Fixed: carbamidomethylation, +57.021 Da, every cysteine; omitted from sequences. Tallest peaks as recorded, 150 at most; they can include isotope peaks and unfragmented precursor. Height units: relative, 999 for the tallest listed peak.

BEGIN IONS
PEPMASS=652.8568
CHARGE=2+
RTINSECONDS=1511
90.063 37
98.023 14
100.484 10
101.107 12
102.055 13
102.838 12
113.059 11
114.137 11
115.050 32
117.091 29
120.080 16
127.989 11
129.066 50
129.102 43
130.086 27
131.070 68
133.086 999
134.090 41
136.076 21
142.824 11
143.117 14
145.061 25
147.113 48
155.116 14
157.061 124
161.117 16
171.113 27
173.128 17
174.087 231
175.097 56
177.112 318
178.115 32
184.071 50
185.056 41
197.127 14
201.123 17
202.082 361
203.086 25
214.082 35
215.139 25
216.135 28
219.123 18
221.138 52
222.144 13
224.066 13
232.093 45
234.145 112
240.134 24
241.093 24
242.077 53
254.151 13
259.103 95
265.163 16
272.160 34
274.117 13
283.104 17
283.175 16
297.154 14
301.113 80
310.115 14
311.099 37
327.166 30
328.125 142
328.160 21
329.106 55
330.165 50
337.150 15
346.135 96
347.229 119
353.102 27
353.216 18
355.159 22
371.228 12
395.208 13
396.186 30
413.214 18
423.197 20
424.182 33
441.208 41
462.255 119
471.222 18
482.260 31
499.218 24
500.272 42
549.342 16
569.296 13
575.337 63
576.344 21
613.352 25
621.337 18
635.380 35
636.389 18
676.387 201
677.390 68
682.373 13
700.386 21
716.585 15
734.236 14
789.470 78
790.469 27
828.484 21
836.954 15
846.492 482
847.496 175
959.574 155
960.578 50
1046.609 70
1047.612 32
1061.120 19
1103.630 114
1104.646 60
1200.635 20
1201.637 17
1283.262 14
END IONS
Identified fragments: 846.492 y8, 202.082 b2, 174.087 a2, 676.387 y6, 847.496 y8 13C, 959.574 y9, 328.125 b4-H2O, 347.229 y3, 462.255 y4, 1103.630 y11, 234.145 y2, 346.135 b4, 259.103 b3, 789.470 y7, 1046.609 y10, 677.390 y6 13C, 575.337 y5, 329.106 b4-NH3, 242.077 b3-NH3, 330.165 int TLD, 184.071 b2-H2O, 960.578 y9 13C, 147.113 y1, 232.093 int SGS, 129.102 y1-H2O, 441.208 b5-H2O, 185.056 b2-NH3, 214.082 int SGS-H2O, 272.160 int GLT, 1047.612 y10 13C, 216.135 y2-H2O, 790.469 y7 13C, 130.086 y1-NH3, 171.113 int LG, 145.061 int SG, 215.139 int LT, 203.086 b2 13C, 241.093 b3-H2O, 499.218 b6-NH3, 828.484 y8-H2O, 576.344 y5 13C, 173.128 int SL-CO, 201.123 int SL, 143.117 int LG-CO, 197.127 int LT-H2O, 254.151 int GLT-H2O, 371.228 int SLGL, 101.107 imm. K
Match: NSGSLGLTLDLSK (very strong, 99%)
Cleavages seen: 11 of 12 | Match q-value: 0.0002 | Neutral mass: 1303.699 Da | Residues the ladder does not order: N1-S2

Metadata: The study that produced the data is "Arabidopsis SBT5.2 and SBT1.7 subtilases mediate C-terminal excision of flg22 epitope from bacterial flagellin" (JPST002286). The sample: organism: Arabidopsis thaliana; strain: Columbia; material: native 2D gel piece of submerged culture medium; genotype: wild type; medium: B5 liquid medium with 1% sucrose; extract: in-gel Lys-C/trypsin digest. The enzyme used for digestion was trypsin. Spectra from Q Exactive, fragmentation method HCD.